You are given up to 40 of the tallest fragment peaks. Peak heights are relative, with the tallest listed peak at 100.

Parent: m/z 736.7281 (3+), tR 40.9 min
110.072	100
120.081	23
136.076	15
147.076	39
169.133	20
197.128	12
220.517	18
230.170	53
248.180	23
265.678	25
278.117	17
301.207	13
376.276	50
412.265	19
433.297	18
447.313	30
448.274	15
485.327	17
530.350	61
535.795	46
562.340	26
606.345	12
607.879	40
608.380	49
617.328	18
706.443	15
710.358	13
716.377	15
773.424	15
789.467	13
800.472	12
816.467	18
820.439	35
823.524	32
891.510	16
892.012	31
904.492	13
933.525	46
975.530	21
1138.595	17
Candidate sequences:
1) [+229.1629]-TAEAFALHYADNLDAK[+229.1629] 0.99
Modifications: a TMT 6/10/11-plex tag on the N-terminus and a TMT 6/10/11-plex tag on K16; Molecular formula: C94[13C]8H156N22[15N]2O30; Monoisotopic mass: 2207.1628 Da; Bonds covered: 9 of 15; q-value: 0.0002; Measured neutral mass: 2207.162 Da; Order not fixed by the main ion series: T1-A6, N12-L13
Annotation: 110.072 [imm H] | 120.081 [imm F] | 136.076 [imm Y] | 230.170 [cleaved tag] | 376.276 [y1] | 447.313 [y2] | 535.795 [b8^2+] | 562.340 [y3] | 617.328 [b9^2+] | 710.358 [b11^2+] | 789.467 [y5] | 820.439 [b6] | 904.492 [y6] | 933.525 [b7] | 975.530 [y7] | 1138.595 [y8]

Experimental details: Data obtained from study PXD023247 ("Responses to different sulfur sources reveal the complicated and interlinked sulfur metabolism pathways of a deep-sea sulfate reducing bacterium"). Sample species: Oceanidesulfovibrio marinus. Sample details: run type: fraction series; strain: CS1; material: cells. The proteins had been digested by trypsin. The instrument was Q Exactive Plus, and the fragmentation method was HCD.